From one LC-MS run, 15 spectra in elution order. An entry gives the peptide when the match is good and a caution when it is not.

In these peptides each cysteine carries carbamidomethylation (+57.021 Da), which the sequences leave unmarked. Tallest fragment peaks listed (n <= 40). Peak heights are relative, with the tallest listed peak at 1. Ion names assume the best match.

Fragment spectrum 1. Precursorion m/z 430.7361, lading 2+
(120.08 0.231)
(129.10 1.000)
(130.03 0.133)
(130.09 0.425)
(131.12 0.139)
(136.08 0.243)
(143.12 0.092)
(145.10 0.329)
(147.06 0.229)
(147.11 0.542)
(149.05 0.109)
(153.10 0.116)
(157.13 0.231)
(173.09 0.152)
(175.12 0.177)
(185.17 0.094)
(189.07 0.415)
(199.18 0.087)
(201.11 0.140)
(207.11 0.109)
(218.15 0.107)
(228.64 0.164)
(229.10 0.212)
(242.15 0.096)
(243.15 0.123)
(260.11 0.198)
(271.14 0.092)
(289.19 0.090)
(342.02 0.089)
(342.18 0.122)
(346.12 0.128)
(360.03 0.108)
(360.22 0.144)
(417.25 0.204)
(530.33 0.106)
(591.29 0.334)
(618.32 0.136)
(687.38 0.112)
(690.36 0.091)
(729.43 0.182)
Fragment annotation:
- 129.10: y_1-H2O
- 130.09: y_1-NH3
- 147.11: y_1
- 189.07: b_2
- 218.15: y_2
- 242.15: internal-AAV
- 260.11: b_3
- 271.14: internal-GAAA
- 289.19: y_3
- 360.22: y_4
- 530.33: y_6
- 729.43: y_9
First choice: MGAAAVAAAK - 75%; else anything else - 25%

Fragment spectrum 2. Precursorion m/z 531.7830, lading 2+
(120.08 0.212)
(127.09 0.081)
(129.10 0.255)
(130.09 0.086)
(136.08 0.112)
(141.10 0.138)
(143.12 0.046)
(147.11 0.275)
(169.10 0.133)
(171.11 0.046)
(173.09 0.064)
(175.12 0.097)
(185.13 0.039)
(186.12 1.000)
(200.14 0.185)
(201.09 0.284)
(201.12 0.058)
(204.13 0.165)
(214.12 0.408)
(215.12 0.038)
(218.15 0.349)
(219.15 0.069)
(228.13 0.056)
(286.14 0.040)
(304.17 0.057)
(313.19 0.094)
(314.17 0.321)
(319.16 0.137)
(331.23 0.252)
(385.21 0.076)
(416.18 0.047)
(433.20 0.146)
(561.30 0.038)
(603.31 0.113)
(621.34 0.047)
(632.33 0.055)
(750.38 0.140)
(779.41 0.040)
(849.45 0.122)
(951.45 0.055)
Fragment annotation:
- 120.08: imm(F)
- 129.10: y_1-H2O
- 130.09: y_1-NH3
- 143.12: internal-GI-CO
- 147.11: y_1
- 171.11: internal-GI
- 186.12: a_2
- 200.14: internal-IN-CO
- 204.13: y_2
- 214.12: b_2
- 228.13: internal-IN
- 304.17: internal-VFG
- 313.19: b_3
- 319.16: y_3
- 416.18: y_4-NH3
- 433.20: y_4
- 603.31: y_6
- 750.38: y_7
- 849.45: y_8
First choice: NVVFGINN[Deamidated]GK - 99%

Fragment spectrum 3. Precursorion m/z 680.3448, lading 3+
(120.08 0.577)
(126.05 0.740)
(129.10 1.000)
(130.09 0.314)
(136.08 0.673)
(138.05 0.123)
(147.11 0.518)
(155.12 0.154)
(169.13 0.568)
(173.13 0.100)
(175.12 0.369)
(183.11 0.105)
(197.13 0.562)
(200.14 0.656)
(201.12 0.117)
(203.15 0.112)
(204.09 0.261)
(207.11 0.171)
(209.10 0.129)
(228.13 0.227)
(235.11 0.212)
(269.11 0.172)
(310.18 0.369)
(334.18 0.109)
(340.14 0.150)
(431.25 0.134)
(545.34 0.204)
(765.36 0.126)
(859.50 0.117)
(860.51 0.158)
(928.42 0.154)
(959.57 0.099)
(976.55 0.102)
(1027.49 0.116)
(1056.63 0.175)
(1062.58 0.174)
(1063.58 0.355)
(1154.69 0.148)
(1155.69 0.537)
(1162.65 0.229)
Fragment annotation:
- 120.08: imm(F)
- 129.10: y_1-H2O
- 130.09: y_1-NH3
- 136.08: imm(Y)
- 147.11: y_1
- 200.14: a_2
- 228.13: b_2
- 310.18: y_2
- 340.14: internal-MHA
First choice: NIMHAIKGEEQETFVYK at M+2 - 60%; else anything else - 40%

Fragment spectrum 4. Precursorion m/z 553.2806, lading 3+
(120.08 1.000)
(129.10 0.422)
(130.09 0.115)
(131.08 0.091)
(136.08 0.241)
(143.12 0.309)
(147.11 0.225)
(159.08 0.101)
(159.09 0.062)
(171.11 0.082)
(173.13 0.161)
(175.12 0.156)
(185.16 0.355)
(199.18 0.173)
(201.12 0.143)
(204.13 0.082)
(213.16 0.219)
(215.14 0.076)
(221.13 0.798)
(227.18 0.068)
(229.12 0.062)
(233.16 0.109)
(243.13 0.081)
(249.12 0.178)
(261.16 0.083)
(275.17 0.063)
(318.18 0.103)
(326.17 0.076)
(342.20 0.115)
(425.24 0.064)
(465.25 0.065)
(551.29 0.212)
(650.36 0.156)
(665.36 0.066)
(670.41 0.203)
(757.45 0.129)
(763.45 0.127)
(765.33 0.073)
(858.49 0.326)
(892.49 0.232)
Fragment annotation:
- 120.08: imm(F)
- 129.10: y_1-H2O
- 130.09: y_1-NH3
- 147.11: y_1
- 159.09: b_3^2+
- 204.13: y_2
- 318.18: y_3
- 465.25: y_4
- 665.36: y_6
- 765.33: b_7
- 892.49: y_8
First choice: SKTAFDDLNISFNGK at M+1 - 99%

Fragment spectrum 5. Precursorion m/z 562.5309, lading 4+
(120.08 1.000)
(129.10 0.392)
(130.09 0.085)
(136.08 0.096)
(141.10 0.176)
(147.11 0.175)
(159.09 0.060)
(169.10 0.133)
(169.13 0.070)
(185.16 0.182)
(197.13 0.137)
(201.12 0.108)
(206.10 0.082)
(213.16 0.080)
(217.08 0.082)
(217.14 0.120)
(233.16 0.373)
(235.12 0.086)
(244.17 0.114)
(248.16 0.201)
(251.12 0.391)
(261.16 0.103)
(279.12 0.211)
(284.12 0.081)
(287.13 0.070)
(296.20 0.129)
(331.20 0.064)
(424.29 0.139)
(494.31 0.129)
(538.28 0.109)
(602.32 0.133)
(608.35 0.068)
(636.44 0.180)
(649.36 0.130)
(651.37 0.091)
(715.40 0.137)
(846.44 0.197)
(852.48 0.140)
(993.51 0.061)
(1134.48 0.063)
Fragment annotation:
- 120.08: imm(F)
- 129.10: y_1-H2O
- 130.09: y_1-NH3
- 147.11: y_1
- 233.16: a_2
- 261.16: b_2
- 494.31: y_4
- 608.35: y_5
- 852.48: y_7
First choice: FLTDAFRDEQGNPFNPHLK at M+1 - 90%

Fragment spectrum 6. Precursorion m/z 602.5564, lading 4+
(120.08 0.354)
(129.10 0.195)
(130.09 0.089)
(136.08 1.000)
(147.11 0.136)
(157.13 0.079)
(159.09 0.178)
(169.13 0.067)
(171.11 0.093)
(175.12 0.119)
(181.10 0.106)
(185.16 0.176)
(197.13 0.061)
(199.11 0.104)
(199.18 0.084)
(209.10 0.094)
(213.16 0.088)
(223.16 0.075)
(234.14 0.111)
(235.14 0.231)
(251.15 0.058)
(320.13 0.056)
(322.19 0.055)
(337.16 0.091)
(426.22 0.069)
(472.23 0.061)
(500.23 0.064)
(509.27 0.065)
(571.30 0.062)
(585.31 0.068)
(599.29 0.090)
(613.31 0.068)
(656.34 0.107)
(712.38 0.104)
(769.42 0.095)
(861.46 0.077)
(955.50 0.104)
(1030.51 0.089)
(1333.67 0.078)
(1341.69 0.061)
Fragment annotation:
- 120.08: imm(F)
- 129.10: y_1-H2O
- 130.09: y_1-NH3
- 136.08: imm(Y)
- 147.11: y_1
- 159.09: imm(W)
- 171.11: internal-PT-CO
- 181.10: internal-PT-H2O
- 199.11: internal-PT
- 209.10: internal-AH
- 223.16: internal-HI-CO
- 234.14: y_2
- 235.14: a_2
- 251.15: internal-HI
- 322.19: internal-AHI
- 337.16: internal-QAH
- 500.23: internal-YQAH
- 509.27: y_5
- 571.30: a_5
- 599.29: b_5
- 656.34: y_6
- 712.38: b_6
- 769.42: y_7
- 955.50: y_8
- 1333.67: y_12
First choice: VYQAHIPTYPSGHWLFGFASK at M+1 - 90%

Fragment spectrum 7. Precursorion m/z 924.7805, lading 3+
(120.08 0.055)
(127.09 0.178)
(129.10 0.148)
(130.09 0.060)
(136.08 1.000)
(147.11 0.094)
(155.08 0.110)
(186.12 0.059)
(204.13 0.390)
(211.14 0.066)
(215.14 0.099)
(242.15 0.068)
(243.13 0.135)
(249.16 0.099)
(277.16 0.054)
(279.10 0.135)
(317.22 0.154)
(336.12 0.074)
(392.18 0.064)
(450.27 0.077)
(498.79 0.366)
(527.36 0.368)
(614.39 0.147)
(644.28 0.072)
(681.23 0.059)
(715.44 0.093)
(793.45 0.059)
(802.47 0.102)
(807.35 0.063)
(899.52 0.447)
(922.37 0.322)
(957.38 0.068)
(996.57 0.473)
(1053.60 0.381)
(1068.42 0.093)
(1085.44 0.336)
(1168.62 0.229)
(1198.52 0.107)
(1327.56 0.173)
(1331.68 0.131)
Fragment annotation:
- 127.09: internal-GP-CO
- 129.10: y_1-H2O
- 130.09: y_1-NH3
- 136.08: imm(Y)
- 147.11: y_1
- 155.08: internal-GP
- 186.12: y_2-H2O
- 204.13: y_2
- 211.14: internal-PL
- 215.14: internal-IE-CO
- 242.15: b_2
- 243.13: internal-IE
- 249.16: internal-YI-CO
- 277.16: internal-YI
- 279.10: internal-YD
- 317.22: y_3
- 336.12: internal-YDG
- 392.18: internal-DYI
- 450.27: y_9^2+
- 498.79: y_10^2+
- 527.36: y_5
- 614.39: y_6
- 644.28: b_6
- 715.44: y_7
- 802.47: y_8
- 807.35: b_7
- 899.52: y_9
- 922.37: b_8
- 996.57: y_10
- 1053.60: y_11
- 1068.42: b_9-NH3
- 1085.44: b_9
- 1168.62: y_12
- 1198.52: b_10
- 1327.56: b_11
- 1331.68: y_13
First choice: LQGGCQYDYIEIYDGPPSTSPLLGK at M+1 - 99%

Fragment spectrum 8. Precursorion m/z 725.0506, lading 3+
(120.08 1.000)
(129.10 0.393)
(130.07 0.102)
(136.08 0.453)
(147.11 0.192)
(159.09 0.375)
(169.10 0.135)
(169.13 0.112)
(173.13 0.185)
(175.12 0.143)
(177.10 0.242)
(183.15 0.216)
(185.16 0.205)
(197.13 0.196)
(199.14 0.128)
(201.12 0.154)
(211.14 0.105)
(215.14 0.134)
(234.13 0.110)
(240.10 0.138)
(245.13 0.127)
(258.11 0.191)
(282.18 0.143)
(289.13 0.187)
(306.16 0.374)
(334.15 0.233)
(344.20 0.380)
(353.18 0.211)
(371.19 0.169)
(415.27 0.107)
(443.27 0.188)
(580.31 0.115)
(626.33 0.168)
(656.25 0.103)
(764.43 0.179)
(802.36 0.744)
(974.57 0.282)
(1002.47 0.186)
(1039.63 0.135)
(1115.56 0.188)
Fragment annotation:
- 129.10: y_1-H2O
- 136.08: imm(Y)
- 147.11: y_1
- 201.12: y_2-NH3
- 240.10: b_2-H2O
- 258.11: b_2
- 282.18: internal-PAL
- 353.18: b_3-H2O
- 371.19: b_3
- 580.31: y_6
- 764.43: y_8
- 974.57: y_10
First choice: EQLVPALGCTEPIAIAYAGAK at M+1 - 90%

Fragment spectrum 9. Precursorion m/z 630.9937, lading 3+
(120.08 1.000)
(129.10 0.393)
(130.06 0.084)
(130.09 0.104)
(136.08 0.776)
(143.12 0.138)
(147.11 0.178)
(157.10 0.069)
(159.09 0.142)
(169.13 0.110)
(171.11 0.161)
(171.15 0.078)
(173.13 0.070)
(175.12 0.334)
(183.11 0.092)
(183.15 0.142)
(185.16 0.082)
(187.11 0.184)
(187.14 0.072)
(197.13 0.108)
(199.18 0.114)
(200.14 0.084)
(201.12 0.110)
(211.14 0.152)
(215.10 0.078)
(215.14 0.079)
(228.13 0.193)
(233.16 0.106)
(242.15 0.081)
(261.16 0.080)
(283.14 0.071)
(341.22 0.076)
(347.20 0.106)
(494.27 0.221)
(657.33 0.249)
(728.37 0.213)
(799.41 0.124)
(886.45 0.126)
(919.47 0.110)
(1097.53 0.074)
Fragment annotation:
- 120.08: imm(F)
- 136.08: imm(Y)
- 143.12: a_2
- 171.11: b_2
- 175.12: y_1
- 183.15: internal-PL-CO
- 211.14: internal-PL
- 233.16: internal-LF-CO
- 261.16: internal-LF
- 347.20: y_3
- 494.27: y_4
- 657.33: y_5
- 728.37: y_6
- 799.41: y_7
- 886.45: y_8
- 1097.53: y_11
First choice: LGTPLFYGGPSAAYFATR at M+2 - 99%

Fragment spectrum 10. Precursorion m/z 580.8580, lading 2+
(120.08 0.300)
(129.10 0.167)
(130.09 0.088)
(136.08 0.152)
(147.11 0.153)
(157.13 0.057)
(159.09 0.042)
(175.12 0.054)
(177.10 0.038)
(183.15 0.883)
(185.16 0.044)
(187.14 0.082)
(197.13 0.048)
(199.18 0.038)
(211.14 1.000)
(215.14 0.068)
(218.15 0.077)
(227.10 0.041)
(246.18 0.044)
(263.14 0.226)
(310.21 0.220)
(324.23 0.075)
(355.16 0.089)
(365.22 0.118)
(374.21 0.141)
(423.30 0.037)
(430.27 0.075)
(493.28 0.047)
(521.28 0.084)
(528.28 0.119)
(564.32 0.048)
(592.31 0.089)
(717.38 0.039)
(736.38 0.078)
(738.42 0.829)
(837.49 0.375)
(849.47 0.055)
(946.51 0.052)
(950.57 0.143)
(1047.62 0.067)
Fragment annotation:
- 120.08: imm(F)
- 129.10: y_1-H2O
- 130.09: y_1-NH3
- 136.08: imm(Y)
- 147.11: y_1
- 183.15: a_2
- 197.13: internal-VP
- 211.14: b_2
- 218.15: y_2
- 310.21: internal-PIV
- 324.23: b_3
- 365.22: y_3
- 374.21: internal-PLY
- 423.30: b_4
- 521.28: internal-PLYF
- 528.28: y_4
- 592.31: internal-PLYFA
- 738.42: y_6
- 837.49: y_7
- 950.57: y_8
- 1047.62: y_9
First choice: IPIVPLYFAK - 99%

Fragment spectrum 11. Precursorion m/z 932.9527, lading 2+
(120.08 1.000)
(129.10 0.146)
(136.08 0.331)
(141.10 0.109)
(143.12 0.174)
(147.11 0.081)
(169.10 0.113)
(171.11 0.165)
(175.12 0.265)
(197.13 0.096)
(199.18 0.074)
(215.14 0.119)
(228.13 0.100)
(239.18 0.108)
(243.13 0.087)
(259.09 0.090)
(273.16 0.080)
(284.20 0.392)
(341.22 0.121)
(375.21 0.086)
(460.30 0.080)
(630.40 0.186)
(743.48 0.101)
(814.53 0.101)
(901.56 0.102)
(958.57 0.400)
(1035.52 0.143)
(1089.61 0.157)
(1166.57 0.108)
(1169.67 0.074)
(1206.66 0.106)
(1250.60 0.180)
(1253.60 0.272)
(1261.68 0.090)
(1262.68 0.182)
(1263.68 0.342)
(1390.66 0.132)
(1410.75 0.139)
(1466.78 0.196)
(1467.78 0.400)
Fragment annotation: no assignments
First choice: none found

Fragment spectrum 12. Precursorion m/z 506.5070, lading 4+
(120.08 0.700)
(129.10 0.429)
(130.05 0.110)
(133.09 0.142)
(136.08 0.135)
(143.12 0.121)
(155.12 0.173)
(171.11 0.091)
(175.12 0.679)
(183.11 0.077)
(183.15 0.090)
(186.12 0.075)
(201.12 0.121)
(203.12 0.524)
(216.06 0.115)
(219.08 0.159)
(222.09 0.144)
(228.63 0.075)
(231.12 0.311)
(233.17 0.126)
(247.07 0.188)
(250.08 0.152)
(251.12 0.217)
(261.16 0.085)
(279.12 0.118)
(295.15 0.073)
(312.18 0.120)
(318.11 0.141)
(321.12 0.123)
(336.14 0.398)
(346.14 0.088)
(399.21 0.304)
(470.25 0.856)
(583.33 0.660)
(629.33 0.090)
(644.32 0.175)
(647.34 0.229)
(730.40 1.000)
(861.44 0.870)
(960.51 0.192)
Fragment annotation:
- 120.08: imm(F)
- 143.12: internal-VA-CO
- 171.11: internal-VA
- 175.12: y_1
- 186.12: internal-GK
- 203.12: internal-MV-CO
- 219.08: internal-DM-CO
- 231.12: internal-MV
- 233.17: internal-FL-CO
- 247.07: internal-DM
- 251.12: internal-MF-CO
- 261.16: internal-FL
- 279.12: internal-MF
- 295.15: y_2-NH3
- 312.18: y_2
- 318.11: internal-ADM
- 346.14: internal-DMV
- 399.21: y_3
- 470.25: y_4
- 583.33: y_5
- 644.32: b_6
- 730.40: y_6
- 861.44: y_7
- 960.51: y_8
First choice: DGKLTEVADMVMFLASHR at M+3 - 99%

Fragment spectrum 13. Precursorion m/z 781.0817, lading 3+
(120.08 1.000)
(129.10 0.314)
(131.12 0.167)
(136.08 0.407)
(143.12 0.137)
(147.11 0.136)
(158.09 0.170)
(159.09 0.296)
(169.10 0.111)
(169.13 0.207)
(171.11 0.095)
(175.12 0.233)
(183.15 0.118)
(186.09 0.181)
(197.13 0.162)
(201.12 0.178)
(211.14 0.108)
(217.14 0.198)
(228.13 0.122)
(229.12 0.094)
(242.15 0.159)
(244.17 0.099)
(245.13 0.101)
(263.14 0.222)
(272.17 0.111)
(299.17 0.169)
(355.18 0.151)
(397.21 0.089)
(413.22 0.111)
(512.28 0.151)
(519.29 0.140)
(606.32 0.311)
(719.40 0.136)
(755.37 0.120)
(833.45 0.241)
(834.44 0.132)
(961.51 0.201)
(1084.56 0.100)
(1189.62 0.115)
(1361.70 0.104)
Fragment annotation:
- 158.09: a_2
- 159.09: imm(W)
- 175.12: y_1
- 186.09: b_2
- 299.17: b_3
- 355.18: internal-PAW
- 413.22: b_4
- 512.28: b_5
- 519.29: y_5
- 606.32: y_6
- 719.40: y_7
- 833.45: y_8
- 961.51: y_9
- 1189.62: y_11
- 1361.70: y_13
First choice: NALNVPAWLTADIQNLSGSVTR at M+1 - 99%

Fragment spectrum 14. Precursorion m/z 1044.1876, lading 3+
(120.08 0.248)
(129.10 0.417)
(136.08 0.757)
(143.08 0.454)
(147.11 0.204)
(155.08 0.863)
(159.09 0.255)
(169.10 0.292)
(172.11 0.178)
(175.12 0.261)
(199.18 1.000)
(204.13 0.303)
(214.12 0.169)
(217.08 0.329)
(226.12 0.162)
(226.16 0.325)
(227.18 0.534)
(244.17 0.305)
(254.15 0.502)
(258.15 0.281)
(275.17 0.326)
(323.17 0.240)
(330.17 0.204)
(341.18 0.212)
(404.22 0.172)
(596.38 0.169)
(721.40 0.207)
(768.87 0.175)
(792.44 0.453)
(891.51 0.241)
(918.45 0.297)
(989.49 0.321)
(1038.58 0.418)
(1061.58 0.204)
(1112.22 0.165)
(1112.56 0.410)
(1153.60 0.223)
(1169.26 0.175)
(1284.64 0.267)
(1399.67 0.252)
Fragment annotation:
- 120.08: imm(F)
- 143.08: b_2
- 175.12: y_1
- 214.12: b_3
- 792.44: y_13^2+
First choice: AAACACAVGAPGSSFAPHFFARERLPAALR at M+1 - 35%; else anything else - 65%

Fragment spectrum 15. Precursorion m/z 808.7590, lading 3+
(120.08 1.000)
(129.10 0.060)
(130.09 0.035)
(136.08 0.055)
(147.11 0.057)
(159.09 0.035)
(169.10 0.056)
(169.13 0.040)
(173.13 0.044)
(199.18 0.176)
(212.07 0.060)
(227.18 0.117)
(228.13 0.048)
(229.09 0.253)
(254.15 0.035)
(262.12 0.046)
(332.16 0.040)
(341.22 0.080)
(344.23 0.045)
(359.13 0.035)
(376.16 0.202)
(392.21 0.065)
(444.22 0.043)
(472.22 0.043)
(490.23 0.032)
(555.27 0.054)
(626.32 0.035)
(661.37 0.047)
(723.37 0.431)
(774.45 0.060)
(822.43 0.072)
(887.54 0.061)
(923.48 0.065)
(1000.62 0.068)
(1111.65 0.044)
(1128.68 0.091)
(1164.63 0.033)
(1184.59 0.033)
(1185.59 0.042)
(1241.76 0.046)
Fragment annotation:
- 120.08: imm(F)
- 129.10: y_1-H2O
- 130.09: y_1-NH3
- 136.08: imm(Y)
- 147.11: y_1
- 169.10: internal-PA
- 199.18: a_2
- 227.18: b_2
- 228.13: internal-IN
- 262.12: internal-FGG
- 332.16: internal-PAY
- 341.22: b_3
- 392.21: y_4
- 490.23: internal-PAYSA
- 555.27: y_5
- 626.32: y_6
- 723.37: y_7
- 822.43: y_8
- 923.48: y_9
- 1184.59: y_12
- 1185.59: y_12 isotope
First choice: IINIASMLSFFGGFTVPAYSASK at M+3 - 90%

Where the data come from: The peptides result from digestion with trypsin. For these measurements the instrument was Q Exactive HF and fragmentation was done by HCD.